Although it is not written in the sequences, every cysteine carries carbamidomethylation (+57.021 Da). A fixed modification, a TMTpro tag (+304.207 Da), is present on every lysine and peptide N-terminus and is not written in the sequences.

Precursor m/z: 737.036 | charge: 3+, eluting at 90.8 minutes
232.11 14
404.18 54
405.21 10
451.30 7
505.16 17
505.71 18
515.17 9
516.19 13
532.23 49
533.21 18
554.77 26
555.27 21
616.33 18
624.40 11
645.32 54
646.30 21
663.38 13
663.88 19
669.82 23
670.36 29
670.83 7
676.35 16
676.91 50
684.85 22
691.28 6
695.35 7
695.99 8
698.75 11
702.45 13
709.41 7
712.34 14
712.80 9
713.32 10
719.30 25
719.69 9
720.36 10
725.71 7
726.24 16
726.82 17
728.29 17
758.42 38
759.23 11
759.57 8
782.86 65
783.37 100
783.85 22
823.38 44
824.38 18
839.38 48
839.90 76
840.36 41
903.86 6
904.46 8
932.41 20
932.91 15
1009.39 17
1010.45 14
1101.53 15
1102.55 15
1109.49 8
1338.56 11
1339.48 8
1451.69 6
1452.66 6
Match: CTEGAWVDDILLQGDGR
Match confidence: 99%
Mods: only the fixed ones | Calculated mass: 2208.0806 Da | Cleavages seen: 11 of 16 | Species: Streptomyces formicae | Observed mass: 2208.086 Da | Order taken from the database: C1-E3, G4-A5, G16-R17
Fragment ions:
232.11 14 y2
404.18 54 y4
405.21 10 y4 isotope
451.30 7 ?
505.16 17 ?
505.71 18 ?
515.17 9 y5-NH3
516.19 13 ?
532.23 49 y5
533.21 18 y5 isotope
554.77 26 b7++
555.27 21 ?
616.33 18 ?
624.40 11 ?
645.32 54 y6
646.30 21 y6 isotope
663.38 13 ?
663.88 19 ?
669.82 23 b9++
670.36 29 ?
670.83 7 ?
676.35 16 ?
676.91 50 ?
684.85 22 y12-H2O++
691.28 6 ?
695.35 7 b3
695.99 8 ?
698.75 11 ?
702.45 13 ?
709.41 7 ?
712.34 14 ?
712.80 9 ?
713.32 10 ?
719.30 25 ?
719.69 9 ?
720.36 10 ?
725.71 7 ?
726.24 16 ?
726.82 17 b10++
728.29 17 ?
758.42 38 y7
759.23 11 y7 isotope
759.57 8 ?
782.86 65 ?
783.37 100 b11++
783.85 22 ?
823.38 44 b5
824.38 18 b5 isotope
839.38 48 ?
839.90 76 b12++
840.36 41 ?
903.86 6 b13++
904.46 8 ?
932.41 20 b14++
932.91 15 ?
1009.39 17 b6
1010.45 14 b6 isotope
1101.53 15 y10
1102.55 15 ?
1109.49 8 ?
1338.56 11 b9
1339.48 8 b9 isotope
1451.69 6 b10
1452.66 6 b10 isotope

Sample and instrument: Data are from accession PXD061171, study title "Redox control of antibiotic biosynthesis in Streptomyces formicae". This sample is of Streptomyces formicae origin. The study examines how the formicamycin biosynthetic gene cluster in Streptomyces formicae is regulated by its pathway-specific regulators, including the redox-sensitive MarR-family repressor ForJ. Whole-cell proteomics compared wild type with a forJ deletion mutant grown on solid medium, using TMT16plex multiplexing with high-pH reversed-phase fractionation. Digestion was done with trypsin. Fragmentation by CID; spectra measured on Orbitrap Eclipse. Fragment tolerance: 0.5 m/z.